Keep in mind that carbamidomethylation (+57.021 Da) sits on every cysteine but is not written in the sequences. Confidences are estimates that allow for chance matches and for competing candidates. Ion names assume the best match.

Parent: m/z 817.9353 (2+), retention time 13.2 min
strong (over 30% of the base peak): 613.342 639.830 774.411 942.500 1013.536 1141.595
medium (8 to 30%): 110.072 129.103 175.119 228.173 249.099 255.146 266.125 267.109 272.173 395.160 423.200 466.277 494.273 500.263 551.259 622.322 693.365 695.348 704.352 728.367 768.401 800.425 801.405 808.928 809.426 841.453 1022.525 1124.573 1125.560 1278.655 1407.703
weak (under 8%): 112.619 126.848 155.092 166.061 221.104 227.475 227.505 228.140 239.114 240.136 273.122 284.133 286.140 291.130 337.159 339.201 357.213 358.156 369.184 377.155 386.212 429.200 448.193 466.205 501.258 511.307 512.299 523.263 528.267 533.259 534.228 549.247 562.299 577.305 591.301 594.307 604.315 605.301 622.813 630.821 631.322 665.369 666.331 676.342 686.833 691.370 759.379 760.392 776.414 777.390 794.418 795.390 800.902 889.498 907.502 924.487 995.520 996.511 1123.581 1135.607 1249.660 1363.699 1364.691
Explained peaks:
m/z 1013.536: y9
m/z 1141.595: y10
m/z 639.830: y11^2+
m/z 942.500: y8
m/z 613.342: y5
m/z 728.367: y6
m/z 267.109: int(EH)
m/z 809.426: p-NH3^2+
m/z 494.273: b4
m/z 622.322: b5
m/z 1278.655: y11
m/z 841.453: y7
m/z 768.401: y13^2+
m/z 1124.573: y10-NH3
m/z 266.125: int(HQ)
m/z 272.173: y2
m/z 110.072: immonium H
m/z 704.352: y12^2+
m/z 466.277: a4
m/z 249.099: int(EH-H2O)
m/z 695.348: y12-H2O^2+
m/z 1407.703: y12
m/z 693.365: b6
m/z 1022.525: b9
m/z 500.263: y4
m/z 175.119: y1
m/z 808.928: p-H2O^2+
m/z 255.146: y2-NH3
m/z 228.173: b2
m/z 1123.581: y10-H2O
m/z 357.213: b3
m/z 605.301: b5-NH3
m/z 631.322: y11-NH3^2+
m/z 1364.691: b12 isotope
m/z 339.201: b3-H2O
m/z 907.502: b8
m/z 386.212: y3
m/z 794.418: b7
m/z 1363.699: b12
m/z 630.821: y11-H2O^2+
m/z 369.184: y3-NH3
m/z 676.342: b6-NH3
m/z 776.414: b7-H2O
m/z 1135.607: b10
m/z 466.205: int(EHQA)
m/z 924.487: y8-H2O
m/z 604.315: b5-H2O
m/z 523.263: int(KEHQ)
m/z 996.511: y9-NH3
m/z 562.299: y10-H2O^2+
m/z 337.159: int(HQA)
m/z 889.498: b8-H2O
m/z 1249.660: b11
m/z 995.520: y9-H2O
m/z 665.369: a6
m/z 239.114: int(EH-CO)
m/z 777.390: b7-NH3
Putative peptide: VKEHQATLDINNPR
Conf.: 99%
Chemical formula: C69H115N23O23
Cleavages seen: 13 of 13
Precursor neutral mass: 1633.856 Da
Residues the ladder does not order: none

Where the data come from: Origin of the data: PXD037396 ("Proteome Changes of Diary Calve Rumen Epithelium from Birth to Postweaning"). The specimen is from Bos taurus. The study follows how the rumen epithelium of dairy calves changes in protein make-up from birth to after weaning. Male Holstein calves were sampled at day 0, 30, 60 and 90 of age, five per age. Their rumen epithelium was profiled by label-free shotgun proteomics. Experimental condition: strain: Holstein; material: rumen epithelium. Peptides were generated by digestion with trypsin. The instrument was Q Exactive HF, and the fragmentation method was HCD.